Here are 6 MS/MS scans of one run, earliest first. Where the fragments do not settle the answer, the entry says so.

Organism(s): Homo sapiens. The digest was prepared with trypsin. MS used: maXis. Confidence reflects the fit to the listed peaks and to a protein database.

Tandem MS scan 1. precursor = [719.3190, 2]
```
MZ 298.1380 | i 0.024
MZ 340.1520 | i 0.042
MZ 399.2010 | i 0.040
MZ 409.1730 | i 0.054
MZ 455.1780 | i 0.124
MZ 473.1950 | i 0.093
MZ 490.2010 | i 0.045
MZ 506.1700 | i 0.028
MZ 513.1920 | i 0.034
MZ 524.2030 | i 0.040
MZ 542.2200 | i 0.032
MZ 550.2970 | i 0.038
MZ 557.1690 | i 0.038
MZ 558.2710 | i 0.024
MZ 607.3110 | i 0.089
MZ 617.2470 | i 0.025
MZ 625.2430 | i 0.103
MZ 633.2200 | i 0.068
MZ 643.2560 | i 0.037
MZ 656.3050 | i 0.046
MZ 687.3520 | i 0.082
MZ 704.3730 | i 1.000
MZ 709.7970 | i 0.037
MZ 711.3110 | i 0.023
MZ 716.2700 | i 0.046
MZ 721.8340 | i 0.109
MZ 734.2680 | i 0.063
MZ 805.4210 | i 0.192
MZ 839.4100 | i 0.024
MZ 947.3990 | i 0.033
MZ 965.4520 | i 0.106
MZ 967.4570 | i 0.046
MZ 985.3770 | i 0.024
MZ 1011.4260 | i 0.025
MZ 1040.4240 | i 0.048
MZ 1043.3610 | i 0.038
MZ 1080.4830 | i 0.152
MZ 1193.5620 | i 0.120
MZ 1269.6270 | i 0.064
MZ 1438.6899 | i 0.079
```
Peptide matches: {"EDLDC(+57.02)TPGFQQK": "99%"}
Protein: Cadherin-13 (CDH13, P55290) | Position in protein: 23-34 | Observed mass: 1436.623 Da
Ions assigned: y4 = 550.2970 | y6 = 704.3730 | y7 = 805.4210 | y8 = 965.4520 | y9 = 1080.4830 | y10 = 1193.5620 | b5 = 633.2200 | b6 = 734.2680 | y6-NH3 = 687.3520 | b3-H2O = 340.1520 | b4-H2O = 455.1780 | internal LDC(+57.02)T = 490.2010 | internal PGFQQ = 558.2710

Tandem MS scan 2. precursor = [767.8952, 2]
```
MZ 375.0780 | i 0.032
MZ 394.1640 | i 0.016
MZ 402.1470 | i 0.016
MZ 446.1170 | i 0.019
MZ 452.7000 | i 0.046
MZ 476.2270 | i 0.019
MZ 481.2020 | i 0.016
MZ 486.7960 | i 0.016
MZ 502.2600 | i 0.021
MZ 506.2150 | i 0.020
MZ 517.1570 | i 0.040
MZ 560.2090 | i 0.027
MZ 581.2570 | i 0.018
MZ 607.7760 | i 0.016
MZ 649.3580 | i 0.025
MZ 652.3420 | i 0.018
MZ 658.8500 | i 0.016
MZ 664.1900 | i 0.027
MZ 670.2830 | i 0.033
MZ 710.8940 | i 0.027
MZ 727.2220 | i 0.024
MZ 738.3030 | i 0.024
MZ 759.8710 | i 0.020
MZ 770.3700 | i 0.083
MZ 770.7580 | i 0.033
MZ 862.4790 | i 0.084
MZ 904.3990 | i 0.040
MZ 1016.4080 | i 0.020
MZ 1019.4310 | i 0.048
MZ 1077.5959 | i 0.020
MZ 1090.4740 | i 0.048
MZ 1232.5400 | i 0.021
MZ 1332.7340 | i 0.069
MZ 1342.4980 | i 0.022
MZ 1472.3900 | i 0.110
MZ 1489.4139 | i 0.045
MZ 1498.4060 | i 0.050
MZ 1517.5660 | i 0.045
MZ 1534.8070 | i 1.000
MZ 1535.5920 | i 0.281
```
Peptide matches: {"DSPASSKPISINYR": "70%", "another sequence or form": "30%"}
Observed mass: 1533.776 Da
Ions assigned: y5 = 652.3420 | y7 = 862.4790 | y9 = 1077.5959 | y12 = 1332.7340 | b8 = 770.3700

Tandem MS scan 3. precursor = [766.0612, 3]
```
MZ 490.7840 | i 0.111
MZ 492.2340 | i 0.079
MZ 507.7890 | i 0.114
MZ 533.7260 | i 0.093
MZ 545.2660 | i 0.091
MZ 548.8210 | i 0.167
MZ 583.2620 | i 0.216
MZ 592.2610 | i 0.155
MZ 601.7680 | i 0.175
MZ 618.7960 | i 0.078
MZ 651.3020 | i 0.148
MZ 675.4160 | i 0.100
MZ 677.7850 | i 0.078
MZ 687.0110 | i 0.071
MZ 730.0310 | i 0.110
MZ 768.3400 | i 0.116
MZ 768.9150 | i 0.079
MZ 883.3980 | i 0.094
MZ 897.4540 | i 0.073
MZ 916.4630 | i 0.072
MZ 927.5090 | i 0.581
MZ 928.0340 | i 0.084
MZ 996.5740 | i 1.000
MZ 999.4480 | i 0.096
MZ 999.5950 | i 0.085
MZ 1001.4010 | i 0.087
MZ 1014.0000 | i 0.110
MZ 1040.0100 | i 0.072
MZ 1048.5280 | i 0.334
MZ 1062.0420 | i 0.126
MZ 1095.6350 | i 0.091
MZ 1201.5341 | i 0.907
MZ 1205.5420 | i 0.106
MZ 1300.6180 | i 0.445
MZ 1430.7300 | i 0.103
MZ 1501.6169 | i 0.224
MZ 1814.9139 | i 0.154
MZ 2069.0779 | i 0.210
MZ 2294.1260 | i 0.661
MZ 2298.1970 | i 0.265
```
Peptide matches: {"VTTVASHTSDSDVPSGVT(-18.01)EVVVK": "15%", "VTTVASHTSDSDVPS(-18.01)GVTEVVVK": "10%", "VTTVASHTSDSDVPSGVTE(-18.01)VVVK": "10%", "another sequence or form": "65%"}
Localization is not certain.
Observed mass: 2295.162 Da
Ions assigned, assuming the first: y10 = 996.5740 | y11 = 1095.6350 | y21^2 = 1048.5280 | b12 = 1201.5341 | y21-NH3^2 = 1040.0100 | b12-H2O^2 = 592.2610

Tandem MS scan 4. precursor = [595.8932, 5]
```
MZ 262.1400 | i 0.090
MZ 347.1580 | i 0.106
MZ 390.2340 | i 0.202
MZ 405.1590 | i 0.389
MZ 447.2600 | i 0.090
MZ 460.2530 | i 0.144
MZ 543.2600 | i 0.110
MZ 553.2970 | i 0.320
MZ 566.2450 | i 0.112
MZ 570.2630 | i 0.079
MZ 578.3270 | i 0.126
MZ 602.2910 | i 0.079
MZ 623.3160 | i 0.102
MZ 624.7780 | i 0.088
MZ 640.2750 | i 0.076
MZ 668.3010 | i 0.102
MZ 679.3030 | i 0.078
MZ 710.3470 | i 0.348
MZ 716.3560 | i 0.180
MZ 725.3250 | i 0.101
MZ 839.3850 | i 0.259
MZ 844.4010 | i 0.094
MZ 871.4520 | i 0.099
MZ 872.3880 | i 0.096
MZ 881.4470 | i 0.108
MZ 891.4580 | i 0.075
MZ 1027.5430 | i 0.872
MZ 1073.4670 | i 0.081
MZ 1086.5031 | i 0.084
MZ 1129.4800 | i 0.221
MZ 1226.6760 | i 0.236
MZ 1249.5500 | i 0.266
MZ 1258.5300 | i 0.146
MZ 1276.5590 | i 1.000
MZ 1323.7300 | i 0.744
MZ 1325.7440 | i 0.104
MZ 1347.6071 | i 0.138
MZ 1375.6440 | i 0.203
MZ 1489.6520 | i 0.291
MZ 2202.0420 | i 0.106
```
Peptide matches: {"C(+57.02)PFPSRPDN(+0.98)GFVNYPAKPTLYYKDK": "90%"}
Protein: Beta-2-glycoprotein 1 (APOH, P02749) | Position in protein: 205-229 | Observed mass: 2974.430 Da
Ions assigned: y2 = 262.1400 | y3 = 390.2340 | y4 = 553.2970 | y5 = 716.3560 | y8 = 1027.5430 | y9^2 = 578.3270 | y10 = 1226.6760 | y11 = 1323.7300 | b3 = 405.1590 | b10 = 1129.4800 | b13 = 1489.6520 | b11-H2O = 1258.5300 | b12-H2O^2 = 679.3030 | internal YPAK = 460.2530 | internal PSRPDN(+0.98) = 668.3010

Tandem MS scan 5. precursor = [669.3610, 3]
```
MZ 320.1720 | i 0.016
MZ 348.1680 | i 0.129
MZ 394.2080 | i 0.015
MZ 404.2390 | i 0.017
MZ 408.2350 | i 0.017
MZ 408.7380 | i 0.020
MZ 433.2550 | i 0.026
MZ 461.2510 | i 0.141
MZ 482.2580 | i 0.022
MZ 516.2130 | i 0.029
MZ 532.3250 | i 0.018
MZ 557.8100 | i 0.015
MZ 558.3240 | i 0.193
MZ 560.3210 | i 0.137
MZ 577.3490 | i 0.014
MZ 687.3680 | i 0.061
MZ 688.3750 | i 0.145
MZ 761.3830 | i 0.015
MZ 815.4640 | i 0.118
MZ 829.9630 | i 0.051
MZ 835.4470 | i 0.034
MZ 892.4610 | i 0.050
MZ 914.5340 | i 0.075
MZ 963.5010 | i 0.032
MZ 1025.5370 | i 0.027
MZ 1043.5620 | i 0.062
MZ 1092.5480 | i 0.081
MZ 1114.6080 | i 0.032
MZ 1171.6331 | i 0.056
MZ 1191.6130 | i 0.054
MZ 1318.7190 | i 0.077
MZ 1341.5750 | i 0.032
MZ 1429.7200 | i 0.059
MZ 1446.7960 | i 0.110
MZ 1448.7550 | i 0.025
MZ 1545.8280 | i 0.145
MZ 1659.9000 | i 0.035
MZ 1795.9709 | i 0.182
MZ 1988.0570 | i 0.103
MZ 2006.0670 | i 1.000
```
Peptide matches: {"KLM(+15.99)WLFGCPLLLDDVAR": "40%", "KLMW(+15.99)LFGCPLLLDDVAR": "10%", "another sequence or form": "50%"}
Localization is not certain.
Observed mass: 2005.061 Da
Ions assigned, assuming the first: y8 = 914.5340 | y10 = 1114.6080 | y10^2 = 557.8100 | y11 = 1171.6331 | b5 = 688.3750 | b6 = 835.4470 | b7 = 892.4610 | b9 = 1092.5480 | b11 = 1318.7190

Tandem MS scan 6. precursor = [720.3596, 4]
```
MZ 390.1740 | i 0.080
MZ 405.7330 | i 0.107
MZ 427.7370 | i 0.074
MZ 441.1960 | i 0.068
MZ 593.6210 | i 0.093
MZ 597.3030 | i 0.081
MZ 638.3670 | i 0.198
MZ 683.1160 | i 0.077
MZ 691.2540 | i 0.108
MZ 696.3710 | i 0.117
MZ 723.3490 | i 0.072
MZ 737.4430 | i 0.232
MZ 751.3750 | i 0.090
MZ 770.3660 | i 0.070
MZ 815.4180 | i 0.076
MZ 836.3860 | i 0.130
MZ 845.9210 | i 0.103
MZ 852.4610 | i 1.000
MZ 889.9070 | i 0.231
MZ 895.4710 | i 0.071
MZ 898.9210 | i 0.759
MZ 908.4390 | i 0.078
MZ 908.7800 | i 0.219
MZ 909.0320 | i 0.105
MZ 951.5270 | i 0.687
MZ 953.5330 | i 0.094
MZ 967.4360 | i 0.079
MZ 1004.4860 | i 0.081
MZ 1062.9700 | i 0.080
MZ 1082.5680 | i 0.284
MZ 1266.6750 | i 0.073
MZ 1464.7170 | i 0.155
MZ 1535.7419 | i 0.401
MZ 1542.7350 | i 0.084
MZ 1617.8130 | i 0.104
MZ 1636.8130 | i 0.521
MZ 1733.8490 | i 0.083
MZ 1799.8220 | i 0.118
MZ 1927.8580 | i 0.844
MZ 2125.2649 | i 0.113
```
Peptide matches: unidentified
Observed mass: 2877.409 Da